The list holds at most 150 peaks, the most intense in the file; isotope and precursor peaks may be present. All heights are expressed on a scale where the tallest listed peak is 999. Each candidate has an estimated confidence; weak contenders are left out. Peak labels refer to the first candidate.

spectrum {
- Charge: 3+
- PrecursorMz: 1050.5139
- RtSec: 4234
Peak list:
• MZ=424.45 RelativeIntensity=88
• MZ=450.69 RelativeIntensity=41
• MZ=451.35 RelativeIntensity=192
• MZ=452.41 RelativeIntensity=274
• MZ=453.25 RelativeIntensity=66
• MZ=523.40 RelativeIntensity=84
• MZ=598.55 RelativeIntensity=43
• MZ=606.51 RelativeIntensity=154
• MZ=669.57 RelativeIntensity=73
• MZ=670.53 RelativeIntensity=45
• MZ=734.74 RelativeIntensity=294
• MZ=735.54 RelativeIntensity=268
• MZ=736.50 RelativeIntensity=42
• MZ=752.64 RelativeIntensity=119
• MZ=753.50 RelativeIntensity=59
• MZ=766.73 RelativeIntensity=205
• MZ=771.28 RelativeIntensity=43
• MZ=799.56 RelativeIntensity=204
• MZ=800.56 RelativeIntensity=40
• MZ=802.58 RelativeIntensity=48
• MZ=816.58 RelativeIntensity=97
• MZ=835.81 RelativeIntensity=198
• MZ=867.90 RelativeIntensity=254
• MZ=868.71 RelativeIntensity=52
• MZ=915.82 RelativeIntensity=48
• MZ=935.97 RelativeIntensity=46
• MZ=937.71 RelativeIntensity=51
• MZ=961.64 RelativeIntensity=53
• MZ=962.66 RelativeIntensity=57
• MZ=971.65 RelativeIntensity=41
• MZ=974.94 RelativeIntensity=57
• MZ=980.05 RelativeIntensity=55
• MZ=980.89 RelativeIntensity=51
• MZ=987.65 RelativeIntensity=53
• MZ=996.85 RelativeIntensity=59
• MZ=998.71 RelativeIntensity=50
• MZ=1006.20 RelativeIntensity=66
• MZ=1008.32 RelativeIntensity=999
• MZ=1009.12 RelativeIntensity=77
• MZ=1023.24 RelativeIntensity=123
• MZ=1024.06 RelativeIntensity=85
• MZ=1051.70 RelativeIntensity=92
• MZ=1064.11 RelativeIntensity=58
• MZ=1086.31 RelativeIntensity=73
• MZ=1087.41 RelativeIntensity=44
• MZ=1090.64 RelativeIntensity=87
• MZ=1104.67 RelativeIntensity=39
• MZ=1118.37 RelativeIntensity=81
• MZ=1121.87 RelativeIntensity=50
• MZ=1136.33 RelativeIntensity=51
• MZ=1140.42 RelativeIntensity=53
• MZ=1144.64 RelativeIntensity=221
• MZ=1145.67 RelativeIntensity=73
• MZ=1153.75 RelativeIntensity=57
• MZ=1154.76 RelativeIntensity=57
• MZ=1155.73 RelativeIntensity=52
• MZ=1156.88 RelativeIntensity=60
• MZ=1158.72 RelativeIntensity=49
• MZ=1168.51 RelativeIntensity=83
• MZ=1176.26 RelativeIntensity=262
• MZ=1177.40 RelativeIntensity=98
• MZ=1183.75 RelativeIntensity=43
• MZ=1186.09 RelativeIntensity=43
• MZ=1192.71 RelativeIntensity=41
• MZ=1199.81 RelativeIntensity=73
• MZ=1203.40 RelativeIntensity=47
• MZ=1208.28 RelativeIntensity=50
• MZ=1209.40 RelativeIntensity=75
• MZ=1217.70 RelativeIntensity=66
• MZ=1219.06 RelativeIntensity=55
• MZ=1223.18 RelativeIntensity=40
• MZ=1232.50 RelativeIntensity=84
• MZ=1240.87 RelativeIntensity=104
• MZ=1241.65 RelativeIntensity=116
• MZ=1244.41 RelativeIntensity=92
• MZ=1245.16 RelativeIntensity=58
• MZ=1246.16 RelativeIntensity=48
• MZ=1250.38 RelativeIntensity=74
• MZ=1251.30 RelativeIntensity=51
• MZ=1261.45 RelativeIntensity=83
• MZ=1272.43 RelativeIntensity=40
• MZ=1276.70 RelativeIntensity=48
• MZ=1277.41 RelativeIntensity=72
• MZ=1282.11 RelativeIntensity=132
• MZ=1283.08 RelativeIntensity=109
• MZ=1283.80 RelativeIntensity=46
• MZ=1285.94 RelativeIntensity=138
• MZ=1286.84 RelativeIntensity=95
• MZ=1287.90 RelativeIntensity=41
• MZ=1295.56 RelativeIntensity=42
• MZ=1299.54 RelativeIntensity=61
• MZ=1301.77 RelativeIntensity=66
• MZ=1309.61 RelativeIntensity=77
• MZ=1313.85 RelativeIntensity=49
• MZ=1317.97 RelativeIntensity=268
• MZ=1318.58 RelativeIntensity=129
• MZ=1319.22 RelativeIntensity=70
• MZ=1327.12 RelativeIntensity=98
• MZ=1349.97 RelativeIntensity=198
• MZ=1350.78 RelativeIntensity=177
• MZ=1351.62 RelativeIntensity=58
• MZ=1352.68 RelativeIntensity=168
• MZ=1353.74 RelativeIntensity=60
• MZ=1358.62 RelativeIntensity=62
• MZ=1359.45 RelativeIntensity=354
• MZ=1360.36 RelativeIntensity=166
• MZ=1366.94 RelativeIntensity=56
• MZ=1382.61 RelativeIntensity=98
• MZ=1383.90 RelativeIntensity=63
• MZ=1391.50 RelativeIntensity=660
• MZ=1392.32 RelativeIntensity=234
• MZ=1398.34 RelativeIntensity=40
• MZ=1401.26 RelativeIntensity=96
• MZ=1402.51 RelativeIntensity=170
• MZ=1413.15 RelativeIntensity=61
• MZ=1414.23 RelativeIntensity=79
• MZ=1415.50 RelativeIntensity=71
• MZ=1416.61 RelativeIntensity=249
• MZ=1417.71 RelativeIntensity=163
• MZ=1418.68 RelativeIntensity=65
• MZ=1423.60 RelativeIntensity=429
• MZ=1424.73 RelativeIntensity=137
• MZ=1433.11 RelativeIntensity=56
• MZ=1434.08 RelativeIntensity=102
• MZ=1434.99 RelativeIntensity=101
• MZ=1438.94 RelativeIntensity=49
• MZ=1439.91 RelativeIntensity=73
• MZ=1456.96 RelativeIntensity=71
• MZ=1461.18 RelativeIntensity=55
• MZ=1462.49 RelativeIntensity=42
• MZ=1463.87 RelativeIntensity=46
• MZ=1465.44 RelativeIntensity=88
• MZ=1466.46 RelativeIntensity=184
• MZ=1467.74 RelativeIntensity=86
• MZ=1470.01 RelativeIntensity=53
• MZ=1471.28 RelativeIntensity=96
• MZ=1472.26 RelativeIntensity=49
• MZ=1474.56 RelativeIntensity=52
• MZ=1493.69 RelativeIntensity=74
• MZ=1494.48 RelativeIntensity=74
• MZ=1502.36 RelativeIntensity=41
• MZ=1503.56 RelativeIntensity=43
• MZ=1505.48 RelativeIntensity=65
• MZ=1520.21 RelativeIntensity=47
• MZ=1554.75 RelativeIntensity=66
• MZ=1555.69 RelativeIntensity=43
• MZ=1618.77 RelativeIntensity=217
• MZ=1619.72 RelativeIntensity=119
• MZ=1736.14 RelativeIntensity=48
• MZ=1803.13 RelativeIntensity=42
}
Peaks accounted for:
mz,ion
424.45,a(1)
451.35,y(1)
452.41,b(1)
453.25,b(1) isotope
523.40,b(2)
598.55,y(2)
669.57,y(3)
752.64,b(10) 2+
766.73,y(10) 2+
799.56,b(4)
800.56,b(4) isotope
816.58,y(4)
867.90,y(12) 2+
980.05,b(14) 2+
998.71,y(14) 2+
1118.37,b(16) 2+
1176.26,y(17) 2+
1240.87,y(18) 2+
1276.70,b(19) 2+
1301.77,b(8)
1349.97,y(20) 2+
1416.61,b(9)
1417.71,b(9) isotope
1618.77,b(11)
1619.72,b(11) isotope
Hits:
* (itraq8)-FAM(ox)EPEEFDSDALREFVM(ox)AFK(itraq8) (99%)
Chemical formula: C128[13C]14H213N31[15N]2O43S2 | Calculated monoisotopic mass: 3148.5347 Da | Precursor mass error: -4.7 ppm | Cleavages seen: 15 of 20 | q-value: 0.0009 | Protein match: Protein disulfide-isomerase A4 (Pdia4, A6K0C9) | Protein positions: 484-504

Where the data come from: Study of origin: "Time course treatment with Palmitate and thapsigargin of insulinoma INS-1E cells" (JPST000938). The biological material was derived from Rattus rattus. The sample: material: INS-1E insulinoma cells; strain: INS-1E. Enzyme used for proteolysis: trypsin. The instrument in this experiment was LTQ Orbitrap Velos; ions were fragmented by CID. Fragment tolerance: 0.5 m/z.